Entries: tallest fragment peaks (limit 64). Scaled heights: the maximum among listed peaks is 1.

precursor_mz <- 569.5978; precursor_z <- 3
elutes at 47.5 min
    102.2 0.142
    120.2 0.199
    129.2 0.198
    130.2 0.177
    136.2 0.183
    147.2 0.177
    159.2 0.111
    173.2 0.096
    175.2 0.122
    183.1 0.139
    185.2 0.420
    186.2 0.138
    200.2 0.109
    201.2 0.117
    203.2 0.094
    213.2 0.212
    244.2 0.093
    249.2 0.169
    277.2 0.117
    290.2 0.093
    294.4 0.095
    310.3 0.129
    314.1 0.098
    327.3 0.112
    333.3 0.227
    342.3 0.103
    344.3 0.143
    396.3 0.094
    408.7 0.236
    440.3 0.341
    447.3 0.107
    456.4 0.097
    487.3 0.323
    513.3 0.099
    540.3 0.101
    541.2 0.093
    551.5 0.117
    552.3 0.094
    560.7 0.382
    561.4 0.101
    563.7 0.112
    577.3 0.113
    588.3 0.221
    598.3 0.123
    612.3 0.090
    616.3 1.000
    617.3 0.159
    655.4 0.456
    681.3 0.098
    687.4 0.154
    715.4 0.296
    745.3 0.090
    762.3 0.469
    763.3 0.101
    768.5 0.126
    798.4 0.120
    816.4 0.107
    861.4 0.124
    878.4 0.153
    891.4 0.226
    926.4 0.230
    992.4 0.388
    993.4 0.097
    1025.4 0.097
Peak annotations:
mz,ion
147.2,y1 +K
333.3,y2 +W
577.3,y4 +DE
762.3,y6 +GQ
891.4,y7 +E
992.4,y8 +T
327.3,b3 +RLG
487.3,b4 +C[+57.0215]
244.2,b4²⁺
616.3,b5 +E
715.4,b6 +V
816.4,b7 +T
408.7,b7²⁺
745.3,y6-NH3
598.3,b5-H2O
798.4,b7-H2O
588.3,a5
129.2,a1 or y1-H2O
687.4,a6 or y5-H2O
563.7,precursor-H2O³⁺
159.2,immonium W
617.3,b5 13C
763.3,y6 13C
993.4,y8 13C
Proposed sequence: RLGC[+57.0215]EVTEGQDEWK
Confidence: 0.99
Mods: carbamidomethylation on C4
Monoisotopic mass: 1705.7730 Da
Share of listed intensity explained: 46%
Bond coverage: 9 of 13
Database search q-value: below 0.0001
Precursor neutral mass: 1705.772 Da
Residues whose order the peaks leave open: R1-G3, G9-Q10, D11-E12

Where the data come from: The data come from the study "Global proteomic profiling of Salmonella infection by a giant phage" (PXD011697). The biological source of the sample is Salmonella phage SPN3US. Recorded for this sample: material: cells; medium: M9CA medium with glucose. Proteolysis: trypsin. For these measurements the instrument was Orbitrap Fusion Lumos. Fragments were measured at unit resolution, so match them within 0.5 m/z.